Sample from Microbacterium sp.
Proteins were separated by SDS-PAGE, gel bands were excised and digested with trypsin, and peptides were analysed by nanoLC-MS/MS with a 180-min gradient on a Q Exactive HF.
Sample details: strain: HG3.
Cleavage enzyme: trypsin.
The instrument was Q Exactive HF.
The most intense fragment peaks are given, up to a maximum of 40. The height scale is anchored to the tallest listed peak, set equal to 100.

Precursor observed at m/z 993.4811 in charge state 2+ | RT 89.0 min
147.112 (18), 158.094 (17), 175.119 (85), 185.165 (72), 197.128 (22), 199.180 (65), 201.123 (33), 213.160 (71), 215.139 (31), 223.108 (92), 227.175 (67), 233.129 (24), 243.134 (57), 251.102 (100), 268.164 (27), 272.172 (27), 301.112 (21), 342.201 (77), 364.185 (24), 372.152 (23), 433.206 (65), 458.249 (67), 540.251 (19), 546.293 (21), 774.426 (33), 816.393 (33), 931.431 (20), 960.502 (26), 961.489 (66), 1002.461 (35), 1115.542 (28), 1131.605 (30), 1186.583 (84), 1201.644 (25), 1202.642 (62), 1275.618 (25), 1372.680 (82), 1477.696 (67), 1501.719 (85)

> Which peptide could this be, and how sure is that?
GGGEALESVALADSGVDWPR
Confidence in the match: 99%

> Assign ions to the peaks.
175.12 [y1] | 272.17 [y2] | 458.25 [y3] | 816.39 [y7] | 931.43 [y8] | 1002.46 [y9] | 1115.54 [y10] | 1186.58 [y11] | 1372.68 [y13] | 1501.72 [y14] | 301.11 [b4] | 372.15 [b5] | 158.09 [y1-NH3]

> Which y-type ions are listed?
y1, y2, y3, y7, y8, y9, y10, y11, y13 and y14.

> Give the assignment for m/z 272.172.
m/z 272.172 represents y2, namely the last 2 residues (PR), charge 1+.

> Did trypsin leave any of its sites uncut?
Missed sites: 0.

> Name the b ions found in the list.
b4 and b5.